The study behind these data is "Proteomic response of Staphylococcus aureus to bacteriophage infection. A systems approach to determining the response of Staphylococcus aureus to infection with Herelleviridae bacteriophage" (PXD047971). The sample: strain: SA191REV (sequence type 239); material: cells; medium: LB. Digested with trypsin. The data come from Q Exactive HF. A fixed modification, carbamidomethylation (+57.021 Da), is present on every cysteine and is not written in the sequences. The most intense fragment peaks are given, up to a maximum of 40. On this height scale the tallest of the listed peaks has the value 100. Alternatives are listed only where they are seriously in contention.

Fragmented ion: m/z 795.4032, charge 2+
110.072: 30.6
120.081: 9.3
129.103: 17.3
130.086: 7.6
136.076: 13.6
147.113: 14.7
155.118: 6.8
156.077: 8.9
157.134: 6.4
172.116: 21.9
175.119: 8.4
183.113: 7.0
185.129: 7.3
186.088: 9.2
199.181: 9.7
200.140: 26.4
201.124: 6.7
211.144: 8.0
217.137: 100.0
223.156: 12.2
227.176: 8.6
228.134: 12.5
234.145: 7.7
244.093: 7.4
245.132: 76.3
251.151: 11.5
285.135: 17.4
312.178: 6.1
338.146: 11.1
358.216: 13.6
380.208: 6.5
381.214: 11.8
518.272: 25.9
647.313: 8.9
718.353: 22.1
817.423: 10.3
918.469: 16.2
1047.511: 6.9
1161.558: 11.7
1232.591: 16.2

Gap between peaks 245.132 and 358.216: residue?
The spacing of 113.084 matches leucine or isoleucine (L/I), whose residue mass is 113.084.

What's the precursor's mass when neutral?
Mass (neutral) 1588.792 Da, computed as (m/z − 1.00728) × 2.

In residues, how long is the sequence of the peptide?
The peptide has 14 residues.

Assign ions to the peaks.
- y1 +K, 147.11
- y2 +S, 234.15
- y3 +F, 381.21
- y4 +H, 518.27
- y5 +E, 647.31
- y6 +A, 718.35
- y7 +V, 817.42
- y8 +T, 918.47
- y9 +E, 1047.51
- y10 +N, 1161.56
- y11 +A, 1232.59
- b2 +ML, 245.13
- b3 +I, 358.22
- y1-H2O, 129.10
- y1-NH3, 130.09
- a2, 217.14
- internal-IA-CO, 157.13
- internal-TV-H2O, 183.11
- internal-IA, 185.13
- internal-AN, 186.09
- internal-LI-CO, 199.18
- internal-TV, 201.12
- internal-LI, 227.18
- internal-NE, 244.09
- internal-HF, 285.14
- internal-AEH, 338.15
- Imm-H, 110.07
- Imm-F, 120.08

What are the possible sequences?
MLIANETVAEHFSK
How sure: confident, 99%

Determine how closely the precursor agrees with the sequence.
The error is -0.1 ppm relative to the theoretical m/z of 795.4032.